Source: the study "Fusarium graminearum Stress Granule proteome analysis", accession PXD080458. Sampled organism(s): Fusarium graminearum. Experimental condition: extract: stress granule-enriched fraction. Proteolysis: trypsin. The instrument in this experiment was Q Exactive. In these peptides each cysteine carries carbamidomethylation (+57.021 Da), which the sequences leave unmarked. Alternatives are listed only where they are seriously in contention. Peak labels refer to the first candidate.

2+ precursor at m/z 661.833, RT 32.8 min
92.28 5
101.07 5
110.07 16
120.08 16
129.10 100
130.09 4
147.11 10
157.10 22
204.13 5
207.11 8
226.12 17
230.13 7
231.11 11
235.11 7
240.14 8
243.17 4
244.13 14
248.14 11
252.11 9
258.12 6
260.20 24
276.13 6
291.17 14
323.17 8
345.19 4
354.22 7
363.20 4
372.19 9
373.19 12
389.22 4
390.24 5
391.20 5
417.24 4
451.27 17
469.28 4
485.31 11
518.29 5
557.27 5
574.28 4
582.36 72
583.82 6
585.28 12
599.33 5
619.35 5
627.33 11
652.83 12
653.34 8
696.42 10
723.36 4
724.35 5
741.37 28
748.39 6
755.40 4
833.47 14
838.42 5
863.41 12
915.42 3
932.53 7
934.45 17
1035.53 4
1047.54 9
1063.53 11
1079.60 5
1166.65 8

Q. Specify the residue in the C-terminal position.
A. Lysine (K)

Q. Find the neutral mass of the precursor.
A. From (m/z − 1.00728) × 2 we get 1321.651 Da.

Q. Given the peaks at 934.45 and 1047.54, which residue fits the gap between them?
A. Between the peaks lies a gap of 113.09, matching leucine or isoleucine (L/I), for which the residue mass is 113.08.

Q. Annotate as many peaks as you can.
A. {"y1 +K": 147.11, "y2 +G": 204.13, "y3 +S": 291.17, "y4 +V": 390.24, "y6 +GA": 518.29, "y7 +T": 619.35, "y8 +E": 748.39, "y9 +D": 863.41, "y10 +A": 934.45, "y11 +L": 1047.54, "b2 +QF": 276.13, "b3 +L": 389.22, "y1-H2O": 129.10, "y1-NH3": 130.09, "b2-H2O": 258.12, "b3-NH3": 372.19, "b5-H2O": 557.27, "b9-H2O": 915.42, "a1": 101.07, "a2": 248.14, "prec-H2O^2": 652.83, "int. VSG-H2O": 226.12, "int. VSG": 244.13, "F immonium": 120.08}

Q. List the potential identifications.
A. QFLADETGAVSGK
Probability correct: 99%
Could also be: none

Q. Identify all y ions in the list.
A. y1, y2, y3, y4, y6, y7, y8, y9, y10 and y11.

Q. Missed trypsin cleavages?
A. There are none.